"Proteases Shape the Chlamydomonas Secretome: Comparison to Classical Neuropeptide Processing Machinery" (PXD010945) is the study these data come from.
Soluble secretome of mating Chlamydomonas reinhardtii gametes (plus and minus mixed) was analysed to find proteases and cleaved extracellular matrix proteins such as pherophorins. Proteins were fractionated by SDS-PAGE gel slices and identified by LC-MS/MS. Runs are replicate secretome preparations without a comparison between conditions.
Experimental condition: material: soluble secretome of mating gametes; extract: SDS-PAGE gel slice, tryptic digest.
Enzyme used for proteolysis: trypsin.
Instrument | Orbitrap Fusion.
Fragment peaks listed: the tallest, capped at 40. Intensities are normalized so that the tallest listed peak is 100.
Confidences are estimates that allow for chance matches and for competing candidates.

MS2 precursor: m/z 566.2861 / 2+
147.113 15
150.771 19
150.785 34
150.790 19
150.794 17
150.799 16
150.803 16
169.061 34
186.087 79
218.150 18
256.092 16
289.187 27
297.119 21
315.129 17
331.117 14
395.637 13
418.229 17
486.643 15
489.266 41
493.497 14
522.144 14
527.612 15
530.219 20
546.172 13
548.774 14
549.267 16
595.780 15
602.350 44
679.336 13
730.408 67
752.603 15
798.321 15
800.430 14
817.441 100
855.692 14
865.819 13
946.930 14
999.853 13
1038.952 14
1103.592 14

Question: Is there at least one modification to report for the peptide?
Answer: The answer is yes: acetylation on the N-terminus.

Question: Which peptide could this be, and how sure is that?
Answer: (ac)-SGQSGAIAEAAK
Estimated probability: 99%

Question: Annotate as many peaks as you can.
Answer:
m/z 147.11: y1
m/z 169.06: b2-H2O
m/z 186.09: int(GQ)
m/z 218.15: y2
m/z 289.19: y3
m/z 297.12: b3-H2O
m/z 315.13: b3
m/z 418.23: y4
m/z 489.27: y5
m/z 530.22: b6
m/z 602.35: y6
m/z 730.41: y8
m/z 817.44: y9

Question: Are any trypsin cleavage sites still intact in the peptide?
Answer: Count: 0.

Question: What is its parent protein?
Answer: Profilin (CHLRE_16g664400v5, A8JFA1), residues 2 to 13.